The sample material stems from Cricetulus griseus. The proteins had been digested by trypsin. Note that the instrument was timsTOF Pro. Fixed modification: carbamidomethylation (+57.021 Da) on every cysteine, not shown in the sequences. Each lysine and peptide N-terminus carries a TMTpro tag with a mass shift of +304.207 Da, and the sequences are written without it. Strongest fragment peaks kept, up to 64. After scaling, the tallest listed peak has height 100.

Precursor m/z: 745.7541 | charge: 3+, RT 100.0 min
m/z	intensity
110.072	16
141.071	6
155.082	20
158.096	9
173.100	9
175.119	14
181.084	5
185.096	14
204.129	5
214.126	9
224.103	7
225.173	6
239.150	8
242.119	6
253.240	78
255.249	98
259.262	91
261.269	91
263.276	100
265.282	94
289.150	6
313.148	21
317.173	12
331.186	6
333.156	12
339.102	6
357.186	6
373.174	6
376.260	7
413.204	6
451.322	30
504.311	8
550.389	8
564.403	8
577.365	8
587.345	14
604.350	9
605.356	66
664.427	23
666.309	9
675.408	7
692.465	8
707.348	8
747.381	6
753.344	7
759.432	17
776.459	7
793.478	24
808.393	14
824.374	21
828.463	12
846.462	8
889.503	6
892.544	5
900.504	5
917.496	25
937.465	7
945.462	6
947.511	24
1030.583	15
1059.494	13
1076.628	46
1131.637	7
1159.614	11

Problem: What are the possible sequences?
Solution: {"AAGTPGSALEPSVENVK": "confident, 99%"}

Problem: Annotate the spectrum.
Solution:
| m/z | ion |
|---|---|
| 313.148 | GTPG internal |
| 413.204 | EPSV internal |
| 451.322 | y1 |
| 504.311 | b3 |
| 550.389 | y2 |
| 577.365 | a4 |
| 587.345 | b4-H2O |
| 605.356 | b4 |
| 664.427 | y3 |
| 759.432 | b6 |
| 776.459 | y4-NH3 |
| 793.478 | y4 |
| 828.463 | b7-H2O |
| 846.462 | b7 |
| 889.503 | a8 |
| 892.544 | y5 |
| 917.496 | b8 |
| 1030.583 | b9 |
| 1076.628 | y7 |
| 1131.637 | a10 |
| 1159.614 | b10 |
Further peaks fit a co-eluting peptide: MDDSALQLNHTANEFAR, charge 3, m/z 746.37; its peaks: y1 175.119, b3 666.309, y6 707.348, b4 753.344, y7 808.393, b5 824.374, b6 937.465, y9 1059.494